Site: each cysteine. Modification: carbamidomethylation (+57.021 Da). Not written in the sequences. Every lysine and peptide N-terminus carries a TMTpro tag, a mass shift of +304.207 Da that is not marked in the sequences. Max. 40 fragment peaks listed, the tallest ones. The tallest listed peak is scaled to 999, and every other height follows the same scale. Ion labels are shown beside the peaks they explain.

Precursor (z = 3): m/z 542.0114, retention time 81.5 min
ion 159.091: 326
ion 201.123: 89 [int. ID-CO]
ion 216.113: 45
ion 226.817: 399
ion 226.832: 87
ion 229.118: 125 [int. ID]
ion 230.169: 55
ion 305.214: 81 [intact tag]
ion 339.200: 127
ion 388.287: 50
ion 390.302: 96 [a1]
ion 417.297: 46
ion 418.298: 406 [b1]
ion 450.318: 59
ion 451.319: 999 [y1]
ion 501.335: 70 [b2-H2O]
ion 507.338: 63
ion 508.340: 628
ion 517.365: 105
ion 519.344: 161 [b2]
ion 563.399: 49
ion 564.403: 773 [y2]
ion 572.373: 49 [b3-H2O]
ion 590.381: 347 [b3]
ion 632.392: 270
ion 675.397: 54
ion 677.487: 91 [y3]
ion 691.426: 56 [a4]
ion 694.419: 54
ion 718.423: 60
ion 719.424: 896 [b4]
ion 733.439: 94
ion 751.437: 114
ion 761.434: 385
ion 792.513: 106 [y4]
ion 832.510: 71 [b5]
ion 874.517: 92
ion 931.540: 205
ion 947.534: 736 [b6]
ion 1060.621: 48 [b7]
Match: ITAEIDIIK (firm)
PTMs: only the fixed ones; Molecular formula: C62[13C]14H132N12[15N]4O21; Error: +1.2 ppm; Matched intensity: 61%; Bonds covered: 8 of 8; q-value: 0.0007; Source protein: Uncharacterized protein (Bd1924, Q6MLT1); Species: Bdellovibrio bacteriovorus; Measured neutral mass: 1623.012 Da; Order not shown by the fragments: none

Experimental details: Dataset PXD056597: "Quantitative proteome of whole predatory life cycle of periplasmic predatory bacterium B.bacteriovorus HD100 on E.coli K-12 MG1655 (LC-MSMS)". The sample under study is from Bdellovibrio bacteriovorus HD100. Enzymatic digestion was performed using trypsin. Instrument = Orbitrap Fusion Lumos.